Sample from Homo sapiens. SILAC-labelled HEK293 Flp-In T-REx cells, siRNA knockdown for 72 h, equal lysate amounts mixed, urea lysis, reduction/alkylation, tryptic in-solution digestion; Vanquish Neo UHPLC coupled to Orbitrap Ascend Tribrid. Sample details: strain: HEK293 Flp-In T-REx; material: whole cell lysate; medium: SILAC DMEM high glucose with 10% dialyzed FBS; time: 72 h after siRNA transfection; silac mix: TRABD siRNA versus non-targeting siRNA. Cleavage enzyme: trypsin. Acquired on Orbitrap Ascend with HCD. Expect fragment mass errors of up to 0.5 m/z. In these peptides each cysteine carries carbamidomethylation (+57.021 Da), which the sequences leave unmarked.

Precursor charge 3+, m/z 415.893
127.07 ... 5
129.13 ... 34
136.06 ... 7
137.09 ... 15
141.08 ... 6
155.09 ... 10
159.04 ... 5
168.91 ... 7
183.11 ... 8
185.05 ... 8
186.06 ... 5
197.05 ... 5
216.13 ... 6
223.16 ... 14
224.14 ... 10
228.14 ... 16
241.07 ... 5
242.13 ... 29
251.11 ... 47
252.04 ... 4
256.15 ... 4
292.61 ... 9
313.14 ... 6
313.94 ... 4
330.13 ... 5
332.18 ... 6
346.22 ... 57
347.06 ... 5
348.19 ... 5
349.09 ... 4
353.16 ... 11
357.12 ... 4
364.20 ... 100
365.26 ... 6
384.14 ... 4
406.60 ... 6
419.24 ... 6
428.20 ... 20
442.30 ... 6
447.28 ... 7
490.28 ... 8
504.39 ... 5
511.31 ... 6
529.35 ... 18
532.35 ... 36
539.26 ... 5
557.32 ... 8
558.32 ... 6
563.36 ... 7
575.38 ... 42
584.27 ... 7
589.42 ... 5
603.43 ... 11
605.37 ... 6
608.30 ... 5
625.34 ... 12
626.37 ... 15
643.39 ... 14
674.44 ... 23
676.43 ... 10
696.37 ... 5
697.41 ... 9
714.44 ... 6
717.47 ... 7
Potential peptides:
* HLIPAANTGESK(+8.01), probability 99%
Modified residues: a heavy SILAC label on K12; Elemental formula: C47[13C]6H88N14[15N]2O18; Calculated monoisotopic mass: 1244.6604 Da; Matched intensity: 51%; Bonds covered: 8 of 11; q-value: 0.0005; Organism: Homo sapiens; Observed mass: 1244.657 Da; Order taken from the database: H1-L2, P4-A5, G9-E10
Fragment annotation: [(137.09, "y1-H2O"), (155.09, "y1"), (223.16, "a2"), (242.13, "y2"), (251.11, "b2"), (346.22, "b3-H2O"), (353.16, "y3-H2O"), (364.20, "b3"), (365.26, "b3 isotope"), (428.20, "y4"), (529.35, "y5"), (532.35, "b5"), (603.43, "b6"), (643.39, "y6"), (714.44, "y7"), (717.47, "b7")]